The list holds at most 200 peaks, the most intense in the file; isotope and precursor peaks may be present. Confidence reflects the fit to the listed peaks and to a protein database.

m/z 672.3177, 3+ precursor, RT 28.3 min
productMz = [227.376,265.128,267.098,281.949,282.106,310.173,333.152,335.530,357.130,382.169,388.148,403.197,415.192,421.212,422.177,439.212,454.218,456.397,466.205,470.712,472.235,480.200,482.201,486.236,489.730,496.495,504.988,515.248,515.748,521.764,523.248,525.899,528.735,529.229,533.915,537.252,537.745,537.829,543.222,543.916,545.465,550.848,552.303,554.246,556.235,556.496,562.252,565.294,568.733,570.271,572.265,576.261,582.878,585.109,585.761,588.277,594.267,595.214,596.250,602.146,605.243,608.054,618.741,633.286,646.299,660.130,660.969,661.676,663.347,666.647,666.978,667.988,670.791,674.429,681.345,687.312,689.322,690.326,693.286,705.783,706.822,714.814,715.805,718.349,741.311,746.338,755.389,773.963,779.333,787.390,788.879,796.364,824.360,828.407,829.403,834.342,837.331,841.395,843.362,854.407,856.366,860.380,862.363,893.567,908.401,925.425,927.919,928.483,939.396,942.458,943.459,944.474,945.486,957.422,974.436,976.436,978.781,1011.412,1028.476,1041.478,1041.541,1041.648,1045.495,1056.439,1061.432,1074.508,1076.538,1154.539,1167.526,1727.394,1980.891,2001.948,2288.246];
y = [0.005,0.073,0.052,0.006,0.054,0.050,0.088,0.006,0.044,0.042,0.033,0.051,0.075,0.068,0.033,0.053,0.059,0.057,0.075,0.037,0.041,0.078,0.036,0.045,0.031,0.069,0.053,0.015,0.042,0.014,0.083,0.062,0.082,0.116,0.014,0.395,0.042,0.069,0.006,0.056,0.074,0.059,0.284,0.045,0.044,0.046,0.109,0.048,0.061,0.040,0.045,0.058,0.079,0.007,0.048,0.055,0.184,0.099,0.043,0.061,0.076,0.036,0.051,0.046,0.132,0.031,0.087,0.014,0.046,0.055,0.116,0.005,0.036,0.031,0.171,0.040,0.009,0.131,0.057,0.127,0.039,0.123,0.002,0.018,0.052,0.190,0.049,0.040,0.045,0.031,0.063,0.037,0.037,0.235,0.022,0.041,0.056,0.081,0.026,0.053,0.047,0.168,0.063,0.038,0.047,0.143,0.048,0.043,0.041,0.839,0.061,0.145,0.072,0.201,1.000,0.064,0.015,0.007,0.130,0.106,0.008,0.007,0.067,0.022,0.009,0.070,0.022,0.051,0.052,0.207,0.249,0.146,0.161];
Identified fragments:
* 310.17 = y2
* 439.21 = y3
* 552.30 = y4
* 681.35 = y5
* 828.41 = y6
* 942.46 = y7
* 1041.54 = y8
* 588.28 = b5
* 689.32 = b6
* 746.34 = b7
* 860.38 = b8
* 974.44 = b9
* 537.25 = b10++
* 594.27 = b11++
* 788.88 = b14++
* 421.21 = y3-H2O
* 663.35 = y5-H2O
* 925.43 = y7-NH3
* 570.27 = b5-H2O
* 843.36 = b8-NH3
* 422.18 = b8-NH3++
* 528.74 = b10-NH3++
* 585.76 = b11-NH3++
* 718.35 = a7
* 666.65 = prec-NH3+++
* 666.98 = prec-NH3+++ isotope
* 829.40 = y6 isotope
* 943.46 = y7 isotope
Best hit: TRNESTGNNVNFELEYK
Posterior probability: 0.99
Modified residues: none; Elemental formula: C85H131N25O32; Calculated mass: 2013.9392 Da; Bonds covered: 11 of 16; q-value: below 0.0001; Neutral mass: 2013.931 Da

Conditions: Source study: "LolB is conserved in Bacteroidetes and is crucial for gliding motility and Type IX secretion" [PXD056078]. The sample is from Flavobacterium johnsoniae. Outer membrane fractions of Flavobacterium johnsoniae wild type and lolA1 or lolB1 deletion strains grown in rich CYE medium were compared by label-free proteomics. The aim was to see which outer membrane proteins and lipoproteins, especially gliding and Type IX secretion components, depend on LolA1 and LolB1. Cleavage enzyme: trypsin. The instrument was timsTOF Pro.